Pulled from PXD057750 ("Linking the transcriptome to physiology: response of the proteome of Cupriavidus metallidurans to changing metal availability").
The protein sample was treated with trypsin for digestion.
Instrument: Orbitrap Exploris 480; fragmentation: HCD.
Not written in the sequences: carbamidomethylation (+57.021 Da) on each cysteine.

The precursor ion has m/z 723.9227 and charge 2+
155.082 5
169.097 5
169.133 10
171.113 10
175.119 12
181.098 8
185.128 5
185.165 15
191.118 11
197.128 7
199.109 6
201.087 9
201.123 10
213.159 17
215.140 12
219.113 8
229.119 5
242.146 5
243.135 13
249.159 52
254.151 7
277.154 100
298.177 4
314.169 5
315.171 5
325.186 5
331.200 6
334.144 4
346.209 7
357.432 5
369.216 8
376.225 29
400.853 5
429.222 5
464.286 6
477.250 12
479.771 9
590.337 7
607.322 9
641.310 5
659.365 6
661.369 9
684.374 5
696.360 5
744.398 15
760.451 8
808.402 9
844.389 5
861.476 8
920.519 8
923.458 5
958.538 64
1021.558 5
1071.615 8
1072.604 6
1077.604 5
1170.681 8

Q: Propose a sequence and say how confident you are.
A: LYVLPTVALMAGAK
Confidence: confident, 99%

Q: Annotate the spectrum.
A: 346.209 = y4+, 477.250 = y5+, 590.337 = y6+, 661.369 = y7+, 760.451 = y8+, 861.476 = y9+, 958.538 = y10+, 479.771 = y10++, 1071.615 = y11+, 1170.681 = y12+, 277.154 = b2+, 376.225 = b3+, 201.123 = y2-NH3+, 249.159 = a2+, 171.113 = internal-VA, 181.098 = internal-PT-H2O, 185.128 = internal-AL, 185.165 = internal-VL-CO, 199.109 = internal-PT, 213.159 = internal-VL, 298.177 = internal-PTV

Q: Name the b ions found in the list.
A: b2 and b3.

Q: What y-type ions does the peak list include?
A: y4, y5, y6, y7, y8, y9, y10, y11 and y12.